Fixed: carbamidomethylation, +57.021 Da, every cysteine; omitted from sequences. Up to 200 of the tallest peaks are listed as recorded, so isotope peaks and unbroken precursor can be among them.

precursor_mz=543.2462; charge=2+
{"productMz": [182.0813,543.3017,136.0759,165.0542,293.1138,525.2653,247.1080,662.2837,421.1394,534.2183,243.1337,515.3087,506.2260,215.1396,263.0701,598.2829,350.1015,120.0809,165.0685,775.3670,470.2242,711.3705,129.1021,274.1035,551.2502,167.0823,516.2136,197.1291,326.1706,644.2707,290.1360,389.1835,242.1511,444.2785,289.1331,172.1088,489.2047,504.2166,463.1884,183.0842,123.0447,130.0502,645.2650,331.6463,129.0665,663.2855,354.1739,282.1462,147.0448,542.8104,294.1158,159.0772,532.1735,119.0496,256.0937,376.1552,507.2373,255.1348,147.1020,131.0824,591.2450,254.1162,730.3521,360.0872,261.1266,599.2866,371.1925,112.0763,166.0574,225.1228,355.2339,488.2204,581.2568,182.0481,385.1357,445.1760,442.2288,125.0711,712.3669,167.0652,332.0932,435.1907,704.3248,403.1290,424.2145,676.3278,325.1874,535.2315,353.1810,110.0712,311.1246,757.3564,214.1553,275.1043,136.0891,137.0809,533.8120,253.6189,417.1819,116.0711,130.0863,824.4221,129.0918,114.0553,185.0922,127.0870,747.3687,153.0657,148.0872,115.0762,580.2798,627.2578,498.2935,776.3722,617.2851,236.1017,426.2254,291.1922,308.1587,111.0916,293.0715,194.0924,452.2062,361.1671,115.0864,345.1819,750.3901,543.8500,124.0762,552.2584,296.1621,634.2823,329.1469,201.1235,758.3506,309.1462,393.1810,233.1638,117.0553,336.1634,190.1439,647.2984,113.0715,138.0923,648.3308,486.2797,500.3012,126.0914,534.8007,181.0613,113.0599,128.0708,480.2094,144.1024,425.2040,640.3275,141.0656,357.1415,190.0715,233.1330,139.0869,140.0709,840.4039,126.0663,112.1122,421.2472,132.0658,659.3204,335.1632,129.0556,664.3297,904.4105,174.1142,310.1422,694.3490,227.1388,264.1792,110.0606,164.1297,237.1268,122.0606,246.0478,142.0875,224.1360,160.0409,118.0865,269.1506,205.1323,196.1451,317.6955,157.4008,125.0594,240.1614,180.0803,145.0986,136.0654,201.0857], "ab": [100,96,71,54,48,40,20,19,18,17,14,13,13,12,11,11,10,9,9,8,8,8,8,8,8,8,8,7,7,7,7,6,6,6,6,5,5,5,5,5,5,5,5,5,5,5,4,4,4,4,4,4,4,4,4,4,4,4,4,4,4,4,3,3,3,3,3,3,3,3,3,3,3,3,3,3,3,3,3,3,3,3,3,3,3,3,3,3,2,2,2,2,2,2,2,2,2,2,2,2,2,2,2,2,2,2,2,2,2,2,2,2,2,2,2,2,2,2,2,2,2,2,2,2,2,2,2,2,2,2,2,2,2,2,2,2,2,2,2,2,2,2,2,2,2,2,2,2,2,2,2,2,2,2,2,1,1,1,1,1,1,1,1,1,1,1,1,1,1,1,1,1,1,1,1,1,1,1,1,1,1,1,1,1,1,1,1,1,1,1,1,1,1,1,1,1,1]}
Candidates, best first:
1) ASDM[+15.9949]LQLEY [99%]
Precursor error: +2.9 ppm
Explained intensity: 46%
Bonds covered: 7 of 8
Order not fixed by the main ion series: A1-S2
Ion assignments: 131.0824: a2, 136.0759: imm Y, 137.0809: imm Y 13C, 141.0656: b2-H2O, 159.0772: b2, 182.0813: y1, 183.0842: y1 13C, 214.1553: int(LQ-CO), 215.1396: int(LE-CO), 225.1228: int(LE-H2O), 233.1330: int(M[+15.9949]L-CO), 242.1511: int(LQ), 243.1337: int(LE), 256.0937: b3-H2O, 261.1266: int(M[+15.9949]L), 263.0701: int(DM[+15.9949]), 274.1035: b3, 275.1043: b3 13C, 293.1138: y2-H2O, 294.1158: y2-H2O 13C, 311.1246: y2, 332.0932: int(SDM[+15.9949]-H2O), 350.1015: int(SDM[+15.9949]), 353.1810: int(QLE-H2O), 355.2339: int(LQL), 357.1415: b4-CH4SO, 371.1925: int(QLE), 376.1552: int(DM[+15.9949]L), 389.1835: int(M[+15.9949]LQ), 403.1290: b4-H2O, 421.1394: b4, 463.1884: int(SDM[+15.9949]L), 470.2242: b5-CH4SO, 504.2166: int(DM[+15.9949]LQ), 506.2260: a5, 516.2136: b5-H2O, 534.2183: b5, 598.2829: b6-CH4SO, 599.2866: b6-CH4SO 13C, 644.2707: b6-H2O, 648.3308: y5-NH3, 662.2837: b6, 663.2855: b6 13C, 711.3705: b7-CH4SO, 747.3687: a7, 757.3564: b7-H2O, 775.3670: b7, 776.3722: b7 13C, 904.4105: b8

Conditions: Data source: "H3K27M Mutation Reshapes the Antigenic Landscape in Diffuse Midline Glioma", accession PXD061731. Sampled organism(s): Homo sapiens. Experimental condition: strain: BT245; material: cells; genotype: H3K27M mutant (parental); health: diffuse midline glioma, H3K27-altered; treatment: untreated; medium: tumour stem medium; extract: HLA class I immunoprecipitation (W6/32). Protease treatment was omitted before the peptides were measured. Peptides were fragmented with HCD and the spectra were recorded on Orbitrap Exploris 480.